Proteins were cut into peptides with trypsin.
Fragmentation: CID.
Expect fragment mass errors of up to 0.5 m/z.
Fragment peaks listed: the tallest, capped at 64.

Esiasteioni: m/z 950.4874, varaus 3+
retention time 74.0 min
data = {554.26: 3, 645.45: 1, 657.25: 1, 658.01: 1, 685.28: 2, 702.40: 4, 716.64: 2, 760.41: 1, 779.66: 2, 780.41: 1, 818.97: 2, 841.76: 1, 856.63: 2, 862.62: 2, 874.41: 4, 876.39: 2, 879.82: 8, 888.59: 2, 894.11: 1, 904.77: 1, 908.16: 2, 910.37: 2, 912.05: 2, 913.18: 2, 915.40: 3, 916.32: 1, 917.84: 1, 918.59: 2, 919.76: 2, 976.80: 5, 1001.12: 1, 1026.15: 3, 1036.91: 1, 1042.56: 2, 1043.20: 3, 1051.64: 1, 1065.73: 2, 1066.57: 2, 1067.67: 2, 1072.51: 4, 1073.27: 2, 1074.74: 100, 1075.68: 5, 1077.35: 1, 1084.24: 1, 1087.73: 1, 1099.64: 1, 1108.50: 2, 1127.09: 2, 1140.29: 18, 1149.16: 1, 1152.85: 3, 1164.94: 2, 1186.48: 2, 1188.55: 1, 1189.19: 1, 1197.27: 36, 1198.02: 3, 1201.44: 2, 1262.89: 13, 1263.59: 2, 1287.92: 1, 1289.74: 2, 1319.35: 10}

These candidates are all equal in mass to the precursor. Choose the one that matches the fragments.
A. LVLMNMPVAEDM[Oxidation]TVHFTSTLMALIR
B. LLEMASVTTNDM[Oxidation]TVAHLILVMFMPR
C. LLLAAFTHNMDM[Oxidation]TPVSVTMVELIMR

Answer: A
Matching the b and y ions to the spectrum gives 17 for A, 3 for B and 2 for C.

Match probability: 98%
Peak labels:
  554.26 b5-NH3
  702.40 b6
  976.80 y17++
  1026.15 y18++
  1065.73 y19-H2O++
  1074.74 y19++
  1140.29 y20++
  1152.85 y10
  1197.27 y21++
  1262.89 y22++
  1289.74 y11
  1319.35 y23++